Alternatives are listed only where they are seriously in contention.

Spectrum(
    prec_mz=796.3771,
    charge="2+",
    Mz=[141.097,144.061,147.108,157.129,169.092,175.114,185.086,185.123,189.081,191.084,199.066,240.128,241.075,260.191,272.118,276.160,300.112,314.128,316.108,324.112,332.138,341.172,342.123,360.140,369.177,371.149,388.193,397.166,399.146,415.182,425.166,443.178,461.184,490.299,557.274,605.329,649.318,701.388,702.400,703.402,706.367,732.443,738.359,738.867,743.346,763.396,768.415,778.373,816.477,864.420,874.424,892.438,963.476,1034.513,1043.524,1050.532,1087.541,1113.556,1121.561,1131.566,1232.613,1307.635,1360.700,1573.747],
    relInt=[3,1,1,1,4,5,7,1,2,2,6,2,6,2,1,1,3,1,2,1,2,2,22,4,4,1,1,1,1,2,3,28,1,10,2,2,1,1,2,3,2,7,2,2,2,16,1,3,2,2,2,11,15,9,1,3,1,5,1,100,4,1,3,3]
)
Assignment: (ac)-TDTTPAAEGTDTLTR [very high]
Modifications: acetylation on the N-terminus; Formula: C64H106N18O29; Calculated monoisotopic mass: 1590.7373 Da; Mass error: +1.5 ppm; Explained intensity: 63%; Backbone bonds with an ion: 9 of 14; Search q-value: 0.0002; Species: Streptomyces rimosus
Assigned peaks:
mz,ion
1131.566,y11
443.178,b4-H2O
763.396,y7
963.476,y9
892.438,y8
490.299,y4
1034.513,y10
1113.556,y11-H2O
1232.613,y12
360.140,b3
369.177,int(PAAE)
415.182,int(DTTP)
874.424,y8-H2O
605.329,y5
706.367,y6
461.184,b4

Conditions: The sample comes from Streptomyces rimosus subsp. rimosus. Multi-omics comparison of wild-type Streptomyces rimosus with a classical-mutagenesis oxytetracycline hyperproducer, and a derivative in which the oxytetracycline cluster was deleted, grown in mannitol minimal medium. Label-free proteomes were taken during the oxytetracycline production phase (24 h) in biological triplicates. The runs here are MaxQuant peak-list partitions that each contain spectra from all samples. Sample conditions: material: cells. Digestion of the proteins employed trypsin. MS instrument: Q Exactive HF. Processing: isotope clusters collapsed and converted to charge 1; other peaks left as measured.